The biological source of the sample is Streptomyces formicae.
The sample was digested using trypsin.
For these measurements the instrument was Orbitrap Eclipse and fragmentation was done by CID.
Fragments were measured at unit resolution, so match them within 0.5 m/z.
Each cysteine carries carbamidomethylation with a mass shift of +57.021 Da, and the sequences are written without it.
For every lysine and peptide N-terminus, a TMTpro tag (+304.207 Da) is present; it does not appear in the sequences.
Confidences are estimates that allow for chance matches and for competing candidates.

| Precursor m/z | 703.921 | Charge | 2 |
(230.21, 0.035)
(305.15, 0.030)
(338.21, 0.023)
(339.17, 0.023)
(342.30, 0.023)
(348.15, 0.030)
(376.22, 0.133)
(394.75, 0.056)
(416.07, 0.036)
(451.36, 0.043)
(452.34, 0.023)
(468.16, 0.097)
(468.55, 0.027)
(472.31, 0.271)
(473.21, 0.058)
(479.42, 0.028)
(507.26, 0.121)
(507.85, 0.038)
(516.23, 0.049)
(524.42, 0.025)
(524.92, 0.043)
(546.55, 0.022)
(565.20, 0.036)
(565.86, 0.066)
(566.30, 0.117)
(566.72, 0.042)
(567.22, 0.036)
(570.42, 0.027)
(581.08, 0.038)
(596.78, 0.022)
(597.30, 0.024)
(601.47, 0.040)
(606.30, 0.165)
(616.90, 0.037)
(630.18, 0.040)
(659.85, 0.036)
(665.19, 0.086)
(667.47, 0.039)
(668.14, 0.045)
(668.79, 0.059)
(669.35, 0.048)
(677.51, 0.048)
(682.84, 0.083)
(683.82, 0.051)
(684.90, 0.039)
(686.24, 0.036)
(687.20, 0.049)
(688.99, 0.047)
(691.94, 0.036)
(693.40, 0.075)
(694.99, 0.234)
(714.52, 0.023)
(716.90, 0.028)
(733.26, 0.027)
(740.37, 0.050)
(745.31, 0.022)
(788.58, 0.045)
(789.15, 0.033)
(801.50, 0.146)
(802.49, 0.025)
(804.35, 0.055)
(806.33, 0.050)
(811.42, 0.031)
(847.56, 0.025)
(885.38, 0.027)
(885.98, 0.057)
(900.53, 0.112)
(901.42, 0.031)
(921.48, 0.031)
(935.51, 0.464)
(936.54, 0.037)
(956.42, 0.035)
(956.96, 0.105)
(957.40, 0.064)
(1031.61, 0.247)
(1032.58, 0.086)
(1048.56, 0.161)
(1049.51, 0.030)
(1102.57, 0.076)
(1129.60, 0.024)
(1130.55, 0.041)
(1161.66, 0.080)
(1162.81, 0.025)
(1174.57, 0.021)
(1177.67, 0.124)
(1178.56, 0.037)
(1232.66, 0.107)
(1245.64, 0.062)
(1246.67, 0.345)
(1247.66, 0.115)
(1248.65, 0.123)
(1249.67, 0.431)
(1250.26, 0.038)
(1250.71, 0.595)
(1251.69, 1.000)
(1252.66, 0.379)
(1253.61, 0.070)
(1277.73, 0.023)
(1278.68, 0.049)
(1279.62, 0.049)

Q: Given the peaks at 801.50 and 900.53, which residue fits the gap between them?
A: Taking the difference yields 99.03, in agreement with valine (V), residue mass 99.07.

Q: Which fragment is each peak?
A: 472.31 [y(4)]; 714.52 [y(6)]; 801.50 [y(7)]; 900.53 [y(8)]; 1031.61 [y(9)]; 376.22 [b(1)]; 507.26 [b(2)]; 606.30 [b(3)]; 693.40 [b(4)]; 935.51 [b(6)]; 1048.56 [b(7)]; 1161.66 [b(8)]; 1232.66 [b(9)]; 348.15 [a(1)]; 694.99 [parent-H2O 2+]; 473.21 [y(4) M+1]; 802.49 [y(7) M+1]; 901.42 [y(8) M+1]; 936.54 [b(6) M+1]; 1032.58 [y(9) M+1]; 1049.51 [b(7) M+1]; 1162.81 [b(8) M+1]

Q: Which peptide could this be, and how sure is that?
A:
1. AMVSLEILAR (very strong)

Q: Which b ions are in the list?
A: b1, b2, b3, b4, b6, b7, b8 and b9.

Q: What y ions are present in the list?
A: y4, y6, y7, y8 and y9.

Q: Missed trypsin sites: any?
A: No missed sites.